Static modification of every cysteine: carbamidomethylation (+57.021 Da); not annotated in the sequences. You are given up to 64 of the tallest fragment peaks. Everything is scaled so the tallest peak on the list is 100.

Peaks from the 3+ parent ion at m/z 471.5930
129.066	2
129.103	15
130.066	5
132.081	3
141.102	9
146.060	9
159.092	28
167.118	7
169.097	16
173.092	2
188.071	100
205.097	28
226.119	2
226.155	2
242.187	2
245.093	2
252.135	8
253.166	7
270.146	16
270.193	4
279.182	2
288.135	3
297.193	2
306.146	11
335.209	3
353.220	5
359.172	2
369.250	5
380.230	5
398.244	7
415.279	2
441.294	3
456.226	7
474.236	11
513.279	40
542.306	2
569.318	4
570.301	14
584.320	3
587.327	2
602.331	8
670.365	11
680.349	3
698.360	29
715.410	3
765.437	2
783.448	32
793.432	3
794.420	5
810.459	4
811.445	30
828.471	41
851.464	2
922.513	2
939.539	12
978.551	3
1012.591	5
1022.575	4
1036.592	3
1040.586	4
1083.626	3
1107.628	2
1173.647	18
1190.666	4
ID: IRGADGQLKPATW
Match confidence: 99%
PTMs: none
Elemental formula: C63H101N19O18
Calculated monoisotopic mass: 1411.7572 Da
Intensity explained: 59%
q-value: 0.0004
Species: Caenorhabditis elegans
Observed mass: 1411.757 Da
Cleavage: one end was not made by the enzyme
Order not shown by the fragments: I1-R2, G3-D5
Fragment ions:
129.066	internal GA
141.102	internal PA-CO
159.092	imm W
169.097	internal PA
173.092	internal AT
205.097	y1
226.155	internal KP
242.187	internal LK
252.135	internal PAT-H2O
253.166	b2-NH3
270.146	internal PAT
270.193	b2
288.135	y2-H2O
297.193	internal KPA
306.146	y2
359.172	y3-H2O
398.244	internal KPAT
456.226	y4-H2O
474.236	y4
513.279	b5
542.306	a6
570.301	b6
584.320	y5-H2O
602.331	y5
670.365	a7
680.349	b7-H2O
698.360	b7
715.410	y6
783.448	a8
793.432	b8-H2O
794.420	b8-NH3
811.445	b8
922.513	b9-NH3
939.539	b9
1036.592	b10
1107.628	b11
1190.666	b12-H2O

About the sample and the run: The biological material was derived from Caenorhabditis elegans. Meiotic nuclei isolated from young adults; anti-HA immunoprecipitation of SYP-4::HA, SDS-PAGE, in-gel trypsin or chymotrypsin digestion; nanoLC C18 (HSS T3) coupled to Orbitrap Fusion Lumos, positive mode, data-dependent MS/MS; Mascot search with phospho (STY). Sample conditions: strain: syp-4::ha(ie29); gfp::cosa-1(meIs8); genotype: HA-tagged SYP-4, GFP-tagged COSA-1; material: meiotic nuclei from germline; time: young adult (48 hours after L1); medium: peptone-enriched nematode growth medium with E. coli OP50; treatment: bait: anti-HA antibody (SYP-4::HA); extract: anti-HA immunoprecipitation, in-gel digestion. The peptides come from proteins digested with chymotrypsin.